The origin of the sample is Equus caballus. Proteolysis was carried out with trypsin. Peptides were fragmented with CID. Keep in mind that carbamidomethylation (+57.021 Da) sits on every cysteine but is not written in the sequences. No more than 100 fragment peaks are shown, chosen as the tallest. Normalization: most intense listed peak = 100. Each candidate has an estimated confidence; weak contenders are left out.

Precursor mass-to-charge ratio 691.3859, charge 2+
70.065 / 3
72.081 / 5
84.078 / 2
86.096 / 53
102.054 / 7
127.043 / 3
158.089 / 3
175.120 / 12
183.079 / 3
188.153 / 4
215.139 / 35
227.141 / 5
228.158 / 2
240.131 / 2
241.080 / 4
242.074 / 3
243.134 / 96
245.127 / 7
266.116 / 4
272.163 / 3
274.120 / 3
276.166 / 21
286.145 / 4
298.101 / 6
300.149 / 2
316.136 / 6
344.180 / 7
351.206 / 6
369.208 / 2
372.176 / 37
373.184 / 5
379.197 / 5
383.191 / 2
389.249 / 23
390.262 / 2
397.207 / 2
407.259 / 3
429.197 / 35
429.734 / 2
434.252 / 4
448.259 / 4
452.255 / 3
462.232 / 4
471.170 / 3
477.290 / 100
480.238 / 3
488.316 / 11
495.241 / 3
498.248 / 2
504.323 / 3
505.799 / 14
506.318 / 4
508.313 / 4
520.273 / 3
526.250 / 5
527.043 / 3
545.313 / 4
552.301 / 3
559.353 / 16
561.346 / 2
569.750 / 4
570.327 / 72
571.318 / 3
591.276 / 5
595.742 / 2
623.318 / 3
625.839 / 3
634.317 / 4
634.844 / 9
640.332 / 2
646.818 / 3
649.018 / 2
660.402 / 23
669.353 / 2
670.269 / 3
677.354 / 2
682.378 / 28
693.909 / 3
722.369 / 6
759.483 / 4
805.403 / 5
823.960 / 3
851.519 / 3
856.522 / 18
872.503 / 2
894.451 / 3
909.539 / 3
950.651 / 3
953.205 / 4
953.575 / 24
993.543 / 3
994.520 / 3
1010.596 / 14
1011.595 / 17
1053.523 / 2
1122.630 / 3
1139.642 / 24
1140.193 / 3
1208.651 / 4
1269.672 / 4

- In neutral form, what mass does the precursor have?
  Computed: 1380.757 Da. Method: (m/z − 1.00728) × 2.

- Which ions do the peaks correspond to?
  y9(2+) 477.290
b2 243.134
y11(2+) 570.327
L/I immonium 86.096
b3 372.176
a2 215.139
b4 429.197
parent-H2O(2+) 682.378
y9 953.575
y11 1139.642
y6 660.402
y3 389.249
y2 276.166
y8 856.522
y10 13C 1011.595
y5 559.353
y10 1010.596
y10(2+) 505.799
y1 175.120
y4 488.316
y12(2+) 634.844
E immonium 102.054
a3 344.180
b7 722.369
b8-H2O 805.403
V immonium 72.081
b5 526.250
y1-NH3 158.089
P immonium 70.065
y12-H2O(2+) 625.839
b9 894.451

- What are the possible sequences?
  - LEEGPPVTAVLTR [near certain, 99%]

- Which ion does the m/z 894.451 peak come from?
  m/z 894.451 is due to b9, that is, the first 9 residues (LEEGPPVTA), charge 1+.

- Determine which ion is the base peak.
  For m/z 477.290, the assignment is y9(2+): the last 9 residues (PPVTAVLTR), charge 2+.